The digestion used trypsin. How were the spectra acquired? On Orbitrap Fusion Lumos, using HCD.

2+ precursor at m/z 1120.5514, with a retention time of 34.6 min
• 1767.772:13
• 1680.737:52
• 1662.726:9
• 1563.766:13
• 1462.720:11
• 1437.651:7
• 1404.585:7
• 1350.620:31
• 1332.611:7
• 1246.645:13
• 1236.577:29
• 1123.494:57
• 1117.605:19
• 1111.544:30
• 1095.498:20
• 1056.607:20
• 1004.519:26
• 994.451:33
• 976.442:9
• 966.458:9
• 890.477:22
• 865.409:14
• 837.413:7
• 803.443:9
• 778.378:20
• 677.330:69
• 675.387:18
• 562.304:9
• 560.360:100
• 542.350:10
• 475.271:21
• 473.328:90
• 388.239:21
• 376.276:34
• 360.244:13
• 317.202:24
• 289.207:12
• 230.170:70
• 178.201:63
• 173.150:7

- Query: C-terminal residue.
  The residue is lysine (K).

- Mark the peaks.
  230.170 = cleaved tag, 289.207 = a(1), 317.202 = b(1), 360.244 = a(2), 376.276 = y(1), 388.239 = b(2), 473.328 = y(2), 475.271 = b(3), 542.350 = y(3)-18, 560.360 = y(3), 562.304 = b(4), 675.387 = y(4), 677.330 = b(5), 778.378 = b(6), 803.443 = y(5), 837.413 = a(7), 865.409 = b(7), 890.477 = y(6), 966.458 = a(8), 976.442 = b(8)-18, 994.451 = b(8), 1004.519 = y(7), 1095.498 = a(9), 1111.544 = p-18^2, 1117.605 = y(8), 1123.494 = b(9), 1236.577 = b(10), 1246.645 = y(9), 1332.611 = b(11)-18, 1350.620 = b(11), 1437.651 = b(12), 1462.720 = y(11), 1563.766 = y(12), 1662.726 = b(14)-18, 1680.737 = b(14), 1767.772 = b(15)

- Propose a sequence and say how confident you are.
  {"(+229.16)-SASSDTSEELNSQDSPK(+229.16)": 0.99}

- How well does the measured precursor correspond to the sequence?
  Error in ppm: +1.1 (calculated m/z 1120.5502).

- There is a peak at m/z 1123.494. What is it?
  m/z 1123.494 = b(9); the first 9 residues (SASSDTSEE), charge 1+.

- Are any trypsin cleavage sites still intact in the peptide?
  None were missed.

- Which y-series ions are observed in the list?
  y1, y2, y3, y4, y5, y6, y7, y8, y9, y11 and y12.